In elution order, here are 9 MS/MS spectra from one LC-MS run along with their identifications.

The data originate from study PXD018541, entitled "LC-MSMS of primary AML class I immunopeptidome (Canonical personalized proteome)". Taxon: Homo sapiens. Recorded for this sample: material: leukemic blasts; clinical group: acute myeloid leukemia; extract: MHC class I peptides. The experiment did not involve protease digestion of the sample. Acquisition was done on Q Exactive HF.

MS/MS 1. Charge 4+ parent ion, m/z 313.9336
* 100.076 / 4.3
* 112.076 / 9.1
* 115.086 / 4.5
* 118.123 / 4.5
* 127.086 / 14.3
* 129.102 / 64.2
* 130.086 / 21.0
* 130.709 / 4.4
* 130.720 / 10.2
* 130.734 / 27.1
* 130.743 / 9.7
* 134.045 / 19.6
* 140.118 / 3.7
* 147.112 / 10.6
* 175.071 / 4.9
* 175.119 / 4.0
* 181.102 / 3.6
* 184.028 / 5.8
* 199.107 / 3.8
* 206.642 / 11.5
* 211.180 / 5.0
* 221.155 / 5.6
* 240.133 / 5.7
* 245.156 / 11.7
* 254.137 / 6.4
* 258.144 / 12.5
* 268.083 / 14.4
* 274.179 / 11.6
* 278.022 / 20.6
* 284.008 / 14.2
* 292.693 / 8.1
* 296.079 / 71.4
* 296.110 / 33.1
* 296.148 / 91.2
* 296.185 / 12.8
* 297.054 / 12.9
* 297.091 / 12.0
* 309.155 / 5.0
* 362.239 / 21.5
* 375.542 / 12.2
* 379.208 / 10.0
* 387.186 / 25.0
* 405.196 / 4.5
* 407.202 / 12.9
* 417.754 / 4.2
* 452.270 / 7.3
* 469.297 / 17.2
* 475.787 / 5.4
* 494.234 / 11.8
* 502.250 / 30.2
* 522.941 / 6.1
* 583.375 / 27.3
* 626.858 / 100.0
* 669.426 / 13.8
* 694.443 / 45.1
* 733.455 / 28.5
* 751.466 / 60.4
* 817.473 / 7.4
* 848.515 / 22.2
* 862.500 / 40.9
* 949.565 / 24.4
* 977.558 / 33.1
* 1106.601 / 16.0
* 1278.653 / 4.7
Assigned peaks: 147.112 y1 +K | 405.196 y3 +EE | 502.250 y4 +P | 206.642 b3 2+ +RVR | 469.297 b4 +G | 694.443 b6 +PK | 751.466 b7 +G | 848.515 b8 +P | 977.558 b9 +E | 1106.601 b10 +E | 129.102 y1-H2O | 130.086 y1-NH3 | 258.144 y2-H2O | 387.186 y3-H2O | 452.270 b4-NH3 | 733.455 b7-H2O | 949.565 a9 | 626.858 precursor 2+
Proposed peptide: RVRGPKGPEEK
Estimated confidence: 99%
Calculated monoisotopic mass: 1251.7048 Da | Source protein: Heterogeneous nuclear ribonucleoprotein U (HNRNPU, Q00839) | Measured neutral mass: 1251.705 Da

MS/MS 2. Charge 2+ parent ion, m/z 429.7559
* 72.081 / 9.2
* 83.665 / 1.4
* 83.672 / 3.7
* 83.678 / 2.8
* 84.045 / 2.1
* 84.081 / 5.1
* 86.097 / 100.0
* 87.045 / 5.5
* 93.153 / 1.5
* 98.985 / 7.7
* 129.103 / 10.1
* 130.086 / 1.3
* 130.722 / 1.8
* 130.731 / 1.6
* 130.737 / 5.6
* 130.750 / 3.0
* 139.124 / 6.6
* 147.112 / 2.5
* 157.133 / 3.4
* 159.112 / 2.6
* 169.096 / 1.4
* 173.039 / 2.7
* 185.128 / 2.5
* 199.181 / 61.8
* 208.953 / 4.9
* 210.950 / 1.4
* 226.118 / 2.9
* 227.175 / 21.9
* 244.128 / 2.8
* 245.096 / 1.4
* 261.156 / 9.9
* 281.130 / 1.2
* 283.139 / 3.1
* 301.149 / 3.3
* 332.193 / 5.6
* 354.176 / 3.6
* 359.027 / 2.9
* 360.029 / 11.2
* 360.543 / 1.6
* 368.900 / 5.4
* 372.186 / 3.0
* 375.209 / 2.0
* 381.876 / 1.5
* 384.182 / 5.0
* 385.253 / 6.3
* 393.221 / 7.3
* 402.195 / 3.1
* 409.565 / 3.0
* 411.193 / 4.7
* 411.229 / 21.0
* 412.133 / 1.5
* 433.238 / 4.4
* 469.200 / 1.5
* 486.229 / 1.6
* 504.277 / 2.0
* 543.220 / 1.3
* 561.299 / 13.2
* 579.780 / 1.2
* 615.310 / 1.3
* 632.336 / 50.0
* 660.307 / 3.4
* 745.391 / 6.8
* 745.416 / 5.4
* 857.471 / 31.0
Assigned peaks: 147.112 y1 +K | 261.156 y2 +N | 332.193 y3 +A | 433.238 y4 +T | 504.277 y5 +A | 561.299 y6 +G | 632.336 y7 +A | 745.416 y8 +L | 227.175 b2 +IL | 129.103 y1-H2O | 130.086 y1-NH3 | 244.128 y2-NH3 | 615.310 y7-NH3 | 199.181 a2 | 157.133 int. LA-CO | 185.128 int. LA | 301.149 int. AGAT | 84.081 Imm-K-NH3 | 86.097 Imm-L/I
Proposed peptide: ILAGATANK
Estimated confidence: 99%
Calculated monoisotopic mass: 857.4971 Da | Source protein: Probable thioesterase PNKD (PNKD, Q8N490) | Measured neutral mass: 857.497 Da

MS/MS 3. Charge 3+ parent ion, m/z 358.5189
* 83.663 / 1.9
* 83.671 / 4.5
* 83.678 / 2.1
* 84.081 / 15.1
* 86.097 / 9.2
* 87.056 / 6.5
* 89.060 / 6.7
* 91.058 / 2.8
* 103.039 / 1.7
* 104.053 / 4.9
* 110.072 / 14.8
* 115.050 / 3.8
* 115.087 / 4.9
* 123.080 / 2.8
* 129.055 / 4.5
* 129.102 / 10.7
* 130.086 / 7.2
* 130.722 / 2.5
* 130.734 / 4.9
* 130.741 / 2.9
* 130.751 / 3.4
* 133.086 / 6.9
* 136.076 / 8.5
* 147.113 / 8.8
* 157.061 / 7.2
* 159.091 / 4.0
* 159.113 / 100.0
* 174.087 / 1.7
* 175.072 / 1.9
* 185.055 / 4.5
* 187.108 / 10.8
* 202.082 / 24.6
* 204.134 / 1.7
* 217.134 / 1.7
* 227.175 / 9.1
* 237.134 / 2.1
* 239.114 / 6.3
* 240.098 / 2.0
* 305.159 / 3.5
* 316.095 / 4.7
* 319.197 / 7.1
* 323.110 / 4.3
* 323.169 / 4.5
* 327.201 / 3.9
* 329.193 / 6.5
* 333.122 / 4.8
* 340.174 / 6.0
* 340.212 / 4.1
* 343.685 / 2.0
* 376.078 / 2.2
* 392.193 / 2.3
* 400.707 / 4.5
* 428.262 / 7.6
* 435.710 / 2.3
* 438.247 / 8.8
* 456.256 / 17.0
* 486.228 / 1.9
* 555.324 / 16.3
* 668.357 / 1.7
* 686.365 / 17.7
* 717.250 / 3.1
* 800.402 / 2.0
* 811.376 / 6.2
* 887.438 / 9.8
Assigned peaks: 147.113 y1 +K | 319.197 y3 +TA | 456.256 y4 +H | 555.324 y5 +V | 686.365 y6 +M | 343.685 y6 2+ | 800.402 y7 +N | 400.707 y7 2+ | 887.438 y8 +S | 187.108 b2 +SV | 129.102 y1-H2O | 130.086 y1-NH3 | 438.247 y4-H2O | 668.357 y6-H2O | 392.193 y7-NH3 2+ | 435.710 y8-NH3 2+ | 159.113 a2 | 174.087 int. SN-CO | 202.082 int. SN | 237.134 int. VH | 239.114 int. HT | 333.122 int. SNM | 84.081 Imm-K-NH3 | 87.056 Imm-N | 104.053 Imm-M | 110.072 Imm-H
Proposed peptide: SVSNMVHTAK
Estimated confidence: 99%
Calculated monoisotopic mass: 1072.5335 Da | Source protein: Rab3 GTPase-activating protein catalytic subunit (RAB3GAP1, Q15042) | Measured neutral mass: 1072.535 Da

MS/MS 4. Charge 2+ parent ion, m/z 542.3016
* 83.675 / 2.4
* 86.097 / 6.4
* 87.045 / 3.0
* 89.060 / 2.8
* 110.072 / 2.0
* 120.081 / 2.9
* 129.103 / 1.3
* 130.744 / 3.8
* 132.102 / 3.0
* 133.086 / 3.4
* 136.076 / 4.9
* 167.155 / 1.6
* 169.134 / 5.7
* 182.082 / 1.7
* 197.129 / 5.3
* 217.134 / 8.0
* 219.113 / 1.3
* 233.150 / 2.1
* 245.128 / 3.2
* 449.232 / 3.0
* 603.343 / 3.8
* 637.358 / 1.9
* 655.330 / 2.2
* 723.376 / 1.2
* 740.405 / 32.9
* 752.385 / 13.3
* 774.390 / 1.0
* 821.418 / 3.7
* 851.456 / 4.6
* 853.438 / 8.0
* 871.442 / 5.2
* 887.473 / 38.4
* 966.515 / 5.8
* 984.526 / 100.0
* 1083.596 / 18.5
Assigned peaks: 132.102 y1 +I | 233.150 y2 +T | 603.343 y5 +RVD | 740.405 y6 +H | 887.473 y7 +F | 984.526 y8 +P | 197.129 b2 +VP | 637.358 b5 +FHR | 851.456 b7 +VD | 723.376 y6-NH3 | 966.515 y8-H2O | 169.134 a2 | 1083.596 precursor | 217.134 int. PF-CO | 245.128 int. PF | 752.385 int. PFHRVD | 86.097 Imm-L/I | 110.072 Imm-H | 120.081 Imm-F
Proposed peptide: VPFHRVDTI
Estimated confidence: 98%
Calculated monoisotopic mass: 1082.5873 Da | Measured neutral mass: 1082.589 Da

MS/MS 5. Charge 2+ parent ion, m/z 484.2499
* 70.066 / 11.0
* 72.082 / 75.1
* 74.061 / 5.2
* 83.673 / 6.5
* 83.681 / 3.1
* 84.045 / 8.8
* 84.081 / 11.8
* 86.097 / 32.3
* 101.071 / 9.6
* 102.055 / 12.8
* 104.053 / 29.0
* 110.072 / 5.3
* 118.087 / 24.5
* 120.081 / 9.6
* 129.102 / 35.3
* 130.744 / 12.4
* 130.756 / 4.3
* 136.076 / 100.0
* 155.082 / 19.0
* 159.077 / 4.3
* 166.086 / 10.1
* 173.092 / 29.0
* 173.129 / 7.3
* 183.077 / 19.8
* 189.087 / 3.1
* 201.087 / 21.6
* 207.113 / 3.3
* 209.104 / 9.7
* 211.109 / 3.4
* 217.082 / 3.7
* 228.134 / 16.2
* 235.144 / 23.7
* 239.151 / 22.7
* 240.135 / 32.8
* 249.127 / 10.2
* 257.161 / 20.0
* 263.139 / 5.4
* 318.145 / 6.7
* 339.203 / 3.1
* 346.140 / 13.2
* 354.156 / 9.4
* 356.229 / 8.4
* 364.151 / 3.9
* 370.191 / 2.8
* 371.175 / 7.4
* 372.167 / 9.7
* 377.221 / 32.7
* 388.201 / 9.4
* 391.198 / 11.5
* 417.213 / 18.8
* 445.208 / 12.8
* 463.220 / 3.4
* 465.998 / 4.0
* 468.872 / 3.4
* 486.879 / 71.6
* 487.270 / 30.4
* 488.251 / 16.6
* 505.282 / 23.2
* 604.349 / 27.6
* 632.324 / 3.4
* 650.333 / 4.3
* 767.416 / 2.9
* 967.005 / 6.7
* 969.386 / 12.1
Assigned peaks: 118.087 y1 +V | 249.127 y2 +M | 377.221 y3 +K | 505.282 y4 +Q | 604.349 y5 +V | 767.416 y6 +Y | 201.087 b2 +EA | 364.151 b3 +Y | 463.220 b4 +V | 487.270 y4-H2O | 488.251 y4-NH3 | 183.077 b2-H2O | 346.140 b3-H2O | 445.208 b4-H2O | 102.055 a1 | 173.092 a2 | 228.134 int. VQ | 235.144 int. YV-CO | 257.161 int. QK | 263.139 int. YV | 356.229 int. VQK | 388.201 int. QKM | 391.198 int. YVQ | 72.082 Imm-V | 84.045 Imm-E-H2O | 84.081 Imm-K-NH3 | 101.071 Imm-Q | 104.053 Imm-M | 136.076 Imm-Y
Proposed peptide: EAYVQKMV
Estimated confidence: 99%
Calculated monoisotopic mass: 966.4845 Da | Source protein: Terminal nucleotidyltransferase 5A (TENT5A, Q96IP4) | Measured neutral mass: 966.485 Da

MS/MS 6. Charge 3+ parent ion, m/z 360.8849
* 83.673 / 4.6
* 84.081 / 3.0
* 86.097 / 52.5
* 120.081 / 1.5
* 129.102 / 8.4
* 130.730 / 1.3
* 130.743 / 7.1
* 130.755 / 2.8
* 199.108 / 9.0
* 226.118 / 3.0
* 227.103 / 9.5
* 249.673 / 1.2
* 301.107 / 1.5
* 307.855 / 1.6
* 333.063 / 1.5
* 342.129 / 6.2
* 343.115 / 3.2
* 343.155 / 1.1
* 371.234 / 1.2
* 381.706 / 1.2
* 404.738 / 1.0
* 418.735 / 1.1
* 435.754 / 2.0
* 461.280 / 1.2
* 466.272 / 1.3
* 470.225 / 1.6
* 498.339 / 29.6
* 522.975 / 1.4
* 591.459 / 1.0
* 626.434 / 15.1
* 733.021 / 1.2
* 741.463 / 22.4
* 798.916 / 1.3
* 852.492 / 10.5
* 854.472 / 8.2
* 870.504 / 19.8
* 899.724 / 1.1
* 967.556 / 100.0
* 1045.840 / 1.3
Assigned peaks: 498.339 y4 | 249.673 y4 2+ | 626.434 y5 +K | 741.463 y6 +D | 371.234 y6 2+ | 870.504 y7 +E | 435.754 y7 2+ | 967.556 y8 +P | 418.735 b7 2+ | 852.492 y7-H2O | 466.272 b8-H2O 2+ | 199.108 int. PE-CO | 227.103 int. PE | 342.129 int. PED | 470.225 int. PEDK | 84.081 Imm-K-NH3 | 86.097 Imm-L/I
Proposed peptide: LPEDKPRLI
Estimated confidence: 99%
Calculated monoisotopic mass: 1079.6339 Da | Source protein: Queuine tRNA-ribosyltransferase accessory subunit 2 (QTRT2, Q9H974) | Measured neutral mass: 1079.633 Da

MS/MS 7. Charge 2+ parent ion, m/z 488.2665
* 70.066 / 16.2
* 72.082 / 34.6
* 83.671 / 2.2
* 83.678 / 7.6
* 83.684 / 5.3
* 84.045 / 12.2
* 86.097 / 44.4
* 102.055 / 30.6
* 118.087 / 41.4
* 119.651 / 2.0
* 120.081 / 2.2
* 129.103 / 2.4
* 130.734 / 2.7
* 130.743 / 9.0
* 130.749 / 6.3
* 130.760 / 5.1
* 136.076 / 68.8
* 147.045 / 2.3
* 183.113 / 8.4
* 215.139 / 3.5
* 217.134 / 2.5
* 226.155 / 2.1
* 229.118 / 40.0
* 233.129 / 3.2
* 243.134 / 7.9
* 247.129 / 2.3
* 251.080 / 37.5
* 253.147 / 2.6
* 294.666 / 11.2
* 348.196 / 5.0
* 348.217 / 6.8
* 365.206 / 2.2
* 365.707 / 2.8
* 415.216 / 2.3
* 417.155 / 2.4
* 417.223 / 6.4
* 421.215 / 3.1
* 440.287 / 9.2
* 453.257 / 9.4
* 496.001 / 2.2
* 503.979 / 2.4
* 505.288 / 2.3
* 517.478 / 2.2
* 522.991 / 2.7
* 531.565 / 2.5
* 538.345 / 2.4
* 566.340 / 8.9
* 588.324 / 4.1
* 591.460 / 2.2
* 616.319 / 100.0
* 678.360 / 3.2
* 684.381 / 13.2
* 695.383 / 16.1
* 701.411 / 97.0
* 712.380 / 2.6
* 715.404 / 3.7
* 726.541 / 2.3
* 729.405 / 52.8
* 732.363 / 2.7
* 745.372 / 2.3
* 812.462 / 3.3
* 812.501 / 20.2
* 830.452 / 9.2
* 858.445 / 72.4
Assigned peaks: 118.087 y1 +V | 247.129 y2 +E | 715.404 y6 | 812.462 y7 +P | 417.223 b3 +YPR | 616.319 b5 +AQ | 729.405 b6 +L | 365.206 b6 2+ | 858.445 b7 +E | 229.118 y2-H2O | 712.380 b6-NH3 | 421.215 b7-NH3 2+ | 233.129 a2 | 588.324 a5 | 701.411 a6 | 830.452 a7 | 215.139 int. LE-CO | 243.134 int. LE | 453.257 int. PRAQ | 566.340 int. PRAQL | 695.383 int. PRAQLE | 70.066 Imm-P | 72.082 Imm-V | 84.045 Imm-E-H2O | 86.097 Imm-L/I | 102.055 Imm-E | 136.076 Imm-Y
Proposed peptide: YPRAQLEV
Estimated confidence: 99%
Calculated monoisotopic mass: 974.5185 Da | Source protein: Exosome complex component MTR3 (EXOSC6, Q5RKV6) | Measured neutral mass: 974.518 Da

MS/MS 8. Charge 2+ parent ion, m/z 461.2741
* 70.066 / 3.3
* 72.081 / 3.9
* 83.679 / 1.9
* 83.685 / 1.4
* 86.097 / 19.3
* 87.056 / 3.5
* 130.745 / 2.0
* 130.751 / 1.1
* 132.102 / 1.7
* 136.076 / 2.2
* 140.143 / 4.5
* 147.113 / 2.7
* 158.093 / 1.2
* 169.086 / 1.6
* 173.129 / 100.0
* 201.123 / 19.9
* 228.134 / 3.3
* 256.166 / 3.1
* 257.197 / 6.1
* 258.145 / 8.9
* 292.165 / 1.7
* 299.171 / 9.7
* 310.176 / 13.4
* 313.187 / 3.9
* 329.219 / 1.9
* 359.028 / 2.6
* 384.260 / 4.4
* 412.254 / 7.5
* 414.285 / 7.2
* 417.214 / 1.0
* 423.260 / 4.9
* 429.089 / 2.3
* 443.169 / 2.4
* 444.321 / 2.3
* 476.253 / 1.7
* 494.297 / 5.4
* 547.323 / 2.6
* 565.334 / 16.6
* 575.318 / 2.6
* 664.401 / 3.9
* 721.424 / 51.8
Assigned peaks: 147.113 y1 +K | 310.176 y2 +Y | 423.260 y3 +L | 494.297 y4 +A | 565.334 y5 +A | 664.401 y6 +V | 721.424 y7 +G | 201.123 b2 +SL | 258.145 b3 +G | 292.165 y2-H2O | 173.129 a2 | 228.134 int. GVA | 256.166 int. AAL | 299.171 int. GVAA | 72.081 Imm-V | 86.097 Imm-L/I | 136.076 Imm-Y
Proposed peptide: SLGVAALYK
Estimated confidence: 99%
Calculated monoisotopic mass: 920.5331 Da | Source protein: Cytochrome c oxidase subunit 6C (COX6C, P09669) | Measured neutral mass: 920.534 Da

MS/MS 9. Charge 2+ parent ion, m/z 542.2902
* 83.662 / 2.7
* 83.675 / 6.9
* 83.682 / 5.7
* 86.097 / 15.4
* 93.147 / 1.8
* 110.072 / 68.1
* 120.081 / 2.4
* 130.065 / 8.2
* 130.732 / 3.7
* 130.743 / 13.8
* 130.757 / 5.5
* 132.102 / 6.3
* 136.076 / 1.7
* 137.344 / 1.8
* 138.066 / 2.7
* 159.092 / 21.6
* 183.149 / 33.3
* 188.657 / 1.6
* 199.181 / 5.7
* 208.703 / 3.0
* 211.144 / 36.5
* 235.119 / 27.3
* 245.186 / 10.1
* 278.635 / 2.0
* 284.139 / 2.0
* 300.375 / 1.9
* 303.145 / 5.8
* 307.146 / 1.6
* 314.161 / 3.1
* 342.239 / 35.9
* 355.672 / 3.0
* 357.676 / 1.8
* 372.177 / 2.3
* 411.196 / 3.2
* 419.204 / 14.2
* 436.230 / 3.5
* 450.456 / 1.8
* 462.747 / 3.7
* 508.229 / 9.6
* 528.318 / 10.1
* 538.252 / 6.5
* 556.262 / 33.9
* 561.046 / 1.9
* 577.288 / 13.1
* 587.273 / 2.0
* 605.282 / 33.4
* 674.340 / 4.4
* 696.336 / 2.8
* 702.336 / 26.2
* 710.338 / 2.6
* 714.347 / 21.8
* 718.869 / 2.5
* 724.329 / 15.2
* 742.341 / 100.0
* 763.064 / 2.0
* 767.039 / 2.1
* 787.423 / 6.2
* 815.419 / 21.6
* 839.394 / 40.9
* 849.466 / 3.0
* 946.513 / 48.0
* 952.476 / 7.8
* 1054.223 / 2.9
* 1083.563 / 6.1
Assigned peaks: 132.102 y1 +I | 245.186 y2 +L | 342.239 y3 +P | 528.318 y4 +W | 849.466 y7 +PSH | 946.513 y8 +P | 235.119 b2 +HP | 419.204 b4 +PS | 556.262 b5 +H | 278.635 b5 2+ | 742.341 b6 +W | 839.394 b7 +P | 952.476 b8 +L | 314.161 b3-H2O | 538.252 b5-H2O | 724.329 b6-H2O | 411.196 b7-H2O 2+ | 714.347 a6 | 183.149 int. PL-CO | 211.144 int. PL | 284.139 int. WP | 508.229 int. PSHW | 605.282 int. PPSHW | 702.336 int. PPSHWP | 86.097 Imm-L/I | 110.072 Imm-H | 159.092 Imm-W
Proposed peptide: HPPSHWPLI
Estimated confidence: 99%
Calculated monoisotopic mass: 1082.5661 Da | Source protein: Catenin beta-1 (CTNNB1, P35222) | Measured neutral mass: 1082.566 Da